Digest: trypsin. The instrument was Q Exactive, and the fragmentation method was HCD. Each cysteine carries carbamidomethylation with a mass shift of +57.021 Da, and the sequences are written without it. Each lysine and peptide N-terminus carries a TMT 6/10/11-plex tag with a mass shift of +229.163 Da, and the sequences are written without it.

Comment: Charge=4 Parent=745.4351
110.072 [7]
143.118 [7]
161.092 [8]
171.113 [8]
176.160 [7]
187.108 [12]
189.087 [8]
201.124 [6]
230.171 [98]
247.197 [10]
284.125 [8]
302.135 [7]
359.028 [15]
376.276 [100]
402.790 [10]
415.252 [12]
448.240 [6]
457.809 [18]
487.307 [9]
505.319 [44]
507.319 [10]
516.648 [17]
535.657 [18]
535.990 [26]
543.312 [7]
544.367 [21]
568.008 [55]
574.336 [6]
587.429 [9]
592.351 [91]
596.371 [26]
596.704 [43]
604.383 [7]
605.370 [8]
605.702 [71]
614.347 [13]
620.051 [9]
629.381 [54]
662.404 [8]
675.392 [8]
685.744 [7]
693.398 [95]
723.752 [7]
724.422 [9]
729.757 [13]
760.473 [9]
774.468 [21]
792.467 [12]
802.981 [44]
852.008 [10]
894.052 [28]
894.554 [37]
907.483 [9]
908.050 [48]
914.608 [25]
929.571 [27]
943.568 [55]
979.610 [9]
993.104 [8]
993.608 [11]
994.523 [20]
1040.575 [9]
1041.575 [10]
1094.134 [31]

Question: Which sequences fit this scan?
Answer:
1. KVLDRPGPPEGPLAVSDVTSEK	99%

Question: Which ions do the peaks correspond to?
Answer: y1 (376.276) | cleaved tag (230.171) | y4 (693.398) | y3 (592.351) | b13+++ (605.702) | b12+++ (568.008) | b14++ (943.568) | b14+++ (629.381) | b13++ (908.050) | y2 (505.319) | b11++ (802.981) | b17++ (1094.134) | b11+++ 13C (535.990) | b4 (914.608) | b10++ (774.468) | y7 (994.523) | b11+++ (535.657) | b4++ (457.809) | b10+++ (516.648) | b17+++ (729.757) | y5 (792.467) | int(VS) (187.108) | b15++ 13C (993.608) | y2-H2O (487.307) | b1 (587.429) | b15++ (993.104) | int(TS) (189.087) | b15+++ (662.404) | int(AV) (171.113) | y4-H2O (675.392) | int(PEG) (284.125) | int(TS-CO) (161.092) | int(AV-CO) (143.118) | b7-NH3++ (604.383) | int(VSD) (302.135) | int(VT) (201.124) | y3-H2O (574.336)

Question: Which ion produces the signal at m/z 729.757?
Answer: m/z 729.757 is due to b17+++, that is, the first 17 residues (KVLDRPGPPEGPLAVSD), charge 3+.

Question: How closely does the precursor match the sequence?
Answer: The calculated value is m/z 745.4337, and the resulting error is +1.9 ppm.